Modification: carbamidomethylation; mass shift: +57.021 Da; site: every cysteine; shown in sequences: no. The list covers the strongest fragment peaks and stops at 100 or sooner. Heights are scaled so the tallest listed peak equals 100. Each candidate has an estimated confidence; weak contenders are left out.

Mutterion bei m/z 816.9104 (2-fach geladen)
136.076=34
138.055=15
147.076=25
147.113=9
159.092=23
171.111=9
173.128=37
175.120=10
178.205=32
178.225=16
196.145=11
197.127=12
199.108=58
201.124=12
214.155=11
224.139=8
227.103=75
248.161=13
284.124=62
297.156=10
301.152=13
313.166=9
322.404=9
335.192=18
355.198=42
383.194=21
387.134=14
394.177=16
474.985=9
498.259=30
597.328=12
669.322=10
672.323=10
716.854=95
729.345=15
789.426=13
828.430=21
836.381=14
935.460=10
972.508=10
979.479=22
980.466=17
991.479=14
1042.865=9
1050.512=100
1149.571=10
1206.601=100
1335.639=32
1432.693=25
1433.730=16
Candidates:
1) SLPEGVAN(-nh3)GVEVYSTK [70%]
2) other [30%]
Annotated peaks: y10 1050.512, y12 1206.601, y14 2+ 716.854, internal PE 227.103, internal PEG 284.124, internal PE-CO 199.108, a2 173.128, imm Y 136.076, y13 1335.639, y4 498.259, y14 1432.693, y9 979.479, internal PEGV 383.194, y3 335.192, y2 248.161, b2 201.124, y5 597.328, y11 1149.571, y1 147.113, internal VA 171.111

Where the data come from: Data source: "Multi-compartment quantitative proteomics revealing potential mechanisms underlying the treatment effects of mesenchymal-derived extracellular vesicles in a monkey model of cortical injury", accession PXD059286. The sample under study is from Macaca mulatta. Recorded for this sample: material: depleted plasma; health: cortical injury of primary motor cortex; time: 14 days after injury (before second infusion). Peptides were produced with trypsin as the protease. Instrument: Orbitrap Fusion Lumos, HCD.